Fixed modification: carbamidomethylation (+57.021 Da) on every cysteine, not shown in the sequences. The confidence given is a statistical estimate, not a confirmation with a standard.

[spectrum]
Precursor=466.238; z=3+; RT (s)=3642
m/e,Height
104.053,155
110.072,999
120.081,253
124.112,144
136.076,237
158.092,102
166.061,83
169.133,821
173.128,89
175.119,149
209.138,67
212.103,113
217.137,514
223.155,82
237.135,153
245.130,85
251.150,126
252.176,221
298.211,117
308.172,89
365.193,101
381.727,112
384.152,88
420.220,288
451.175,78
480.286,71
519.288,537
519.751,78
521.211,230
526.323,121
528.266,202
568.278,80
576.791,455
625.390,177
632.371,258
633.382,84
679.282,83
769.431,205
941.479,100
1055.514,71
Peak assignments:
| m/z | ion |
|---|---|
| 104.053 | imm M |
| 110.072 | imm H |
| 158.092 | y1-NH3 |
| 175.119 | y1 |
| 212.103 | internal PN |
| 217.137 | a2 |
| 223.155 | internal HI-CO |
| 245.130 | b2 |
| 251.150 | internal HI |
| 384.152 | internal PNGD |
| 420.220 | y4 |
| 519.288 | y5 |
| 519.751 | y10-NH3++ |
| 521.211 | internal PNGDH |
| 528.266 | y10++ |
| 568.278 | b11++ |
| 576.791 | y11++ |
| 632.371 | y6 |
| 769.431 | y7 |
| 941.479 | y9 |
| 1055.514 | y10 |
Call: IMPNGDHIVSASR (0.99)
Modified residues: none; Molecular formula: C58H97N19O19S; Matched intensity: 61%; Bond coverage: 9 of 12; From protein: Platelet-activating factor acetylhydrolase IB subunit beta (PAFAH1B1, P43034); Residues: 200-212; Residues whose order the peaks leave open: I1-M2, G5-D6, S10-A11

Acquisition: This sample is of Homo sapiens origin. Sample conditions: material: cultured cells; method: SILAC triplex (light, medium, heavy), Q Exactive HCD DDA; mixed cell types: embryonic stem cells, embryonic stem cell-derived MSC, bone marrow-derived MSC; extract: chromatin-bound protein fraction; fraction: 8. Note that fragmentation was by HCD.